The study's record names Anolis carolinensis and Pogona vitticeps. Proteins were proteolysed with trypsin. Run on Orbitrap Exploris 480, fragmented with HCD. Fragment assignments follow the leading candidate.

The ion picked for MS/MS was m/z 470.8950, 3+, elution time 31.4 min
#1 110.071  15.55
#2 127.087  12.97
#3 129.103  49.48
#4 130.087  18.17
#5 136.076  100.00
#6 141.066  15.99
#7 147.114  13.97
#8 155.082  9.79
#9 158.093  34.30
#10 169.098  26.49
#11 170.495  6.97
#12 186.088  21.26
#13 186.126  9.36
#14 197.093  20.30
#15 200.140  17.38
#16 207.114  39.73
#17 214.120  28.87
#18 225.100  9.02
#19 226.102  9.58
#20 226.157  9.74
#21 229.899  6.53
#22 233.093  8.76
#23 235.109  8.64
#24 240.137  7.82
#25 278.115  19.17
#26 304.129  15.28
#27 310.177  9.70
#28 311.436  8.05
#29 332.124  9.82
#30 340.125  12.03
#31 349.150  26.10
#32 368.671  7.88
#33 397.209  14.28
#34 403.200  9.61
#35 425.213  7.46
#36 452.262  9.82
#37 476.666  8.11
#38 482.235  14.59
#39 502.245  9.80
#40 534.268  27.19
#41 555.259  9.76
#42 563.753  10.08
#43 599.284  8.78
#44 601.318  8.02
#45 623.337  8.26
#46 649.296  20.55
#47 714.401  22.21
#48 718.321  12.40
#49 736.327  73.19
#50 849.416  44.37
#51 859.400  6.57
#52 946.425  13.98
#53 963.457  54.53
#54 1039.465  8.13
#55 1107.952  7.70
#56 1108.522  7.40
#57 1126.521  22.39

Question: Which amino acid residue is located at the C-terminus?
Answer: It is lysine (K).

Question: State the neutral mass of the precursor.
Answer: Subtract 1.00728 from the m/z and multiply the result by 3: 1409.663 Da.

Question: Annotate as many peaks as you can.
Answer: 147.114 -> y1, 310.177 -> y2, 397.209 -> y3, 534.268 -> y4, 649.296 -> y5, 736.327 -> y6, 368.671 -> y6++, 849.416 -> y7, 425.213 -> y7++, 963.457 -> y8, 482.235 -> y8++, 1126.521 -> y9, 599.284 -> y10++, 214.120 -> b2, 129.103 -> y1-H2O, 130.087 -> y1-NH3, 718.321 -> y6-H2O, 946.425 -> y8-NH3, 1108.522 -> y9-H2O, 555.259 -> y9-NH3++, 197.093 -> b2-NH3, 859.400 -> b8-H2O, 186.126 -> a2, 158.093 -> int(NA-CO), 186.088 -> int(NA), 207.114 -> int(AY-CO), 225.100 -> int(HS), 235.109 -> int(AY), 278.115 -> int(YN), 340.125 -> int(SDH), 349.150 -> int(NAY), 110.071 -> imm. H, 136.076 -> imm. Y

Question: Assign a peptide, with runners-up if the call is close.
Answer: VNAYNLSDHSYK (confidence 99%)

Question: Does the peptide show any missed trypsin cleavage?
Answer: Missed cleavages: none.

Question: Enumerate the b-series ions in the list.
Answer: b2.